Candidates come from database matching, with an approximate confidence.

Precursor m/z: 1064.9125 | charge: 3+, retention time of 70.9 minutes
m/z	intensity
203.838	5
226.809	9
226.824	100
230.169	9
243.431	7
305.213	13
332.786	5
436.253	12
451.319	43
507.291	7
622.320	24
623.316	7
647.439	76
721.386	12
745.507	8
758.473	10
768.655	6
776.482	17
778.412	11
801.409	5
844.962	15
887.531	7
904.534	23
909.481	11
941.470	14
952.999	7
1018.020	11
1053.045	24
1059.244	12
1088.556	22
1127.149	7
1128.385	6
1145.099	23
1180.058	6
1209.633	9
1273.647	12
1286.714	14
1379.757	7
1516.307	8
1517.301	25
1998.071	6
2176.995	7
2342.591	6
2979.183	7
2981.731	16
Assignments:
ion	m/z
y1+ +K[TMTpro]	451.319
y3+ +PV	647.439
y4+ +E	776.482
y5+ +Q	904.534
b1+ +[TMTpro]-M	436.253
b2+ +A	507.291
b3+ +D	622.320
b4+ +V	721.386
b5+ +G	778.412
b6+ +Y	941.470
b10++	844.962
b11++ +E	909.481
b12++ +S	952.999
b14++ +EA	1053.045
b15++ +A	1088.556
b16++ +I	1145.099
b18++ +QE	1273.647
y4-H2O+	758.473
precursor-NH3+++	1059.244
whole tag	305.213
Best candidate: [TMTpro]-MADVGYVSK[TMTpro]EESEAAIQEPVK[TMTpro] (near certain)
Modifications: a TMTpro tag on the N-terminus, a TMTpro tag on K9 and a TMTpro tag on K21; Monoisotopic mass: 3191.7206 Da; Error: -1.5 ppm; Intensity explained: 56%; Bonds covered: 15 of 20; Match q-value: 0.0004; Protein: Penicillin-binding protein 1A (mrcA, Q6MRC8); Location: 234-254; Taxon: Bdellovibrio bacteriovorus; Precursor neutral mass: 3191.716 Da; Residues the ladder does not order: V7-E10, E13-A14, P19-V20

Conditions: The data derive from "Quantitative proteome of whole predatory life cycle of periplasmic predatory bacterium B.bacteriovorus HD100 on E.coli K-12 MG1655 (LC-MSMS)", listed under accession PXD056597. organism=Bdellovibrio bacteriovorus HD100. Recorded for this sample: strain: HD100 and K-12 MG1655; material: cell pellet; genotype: wild type; medium: Ca/HEPES buffer. The enzyme used for digestion was trypsin. What were the spectra measured on? Orbitrap Fusion Lumos.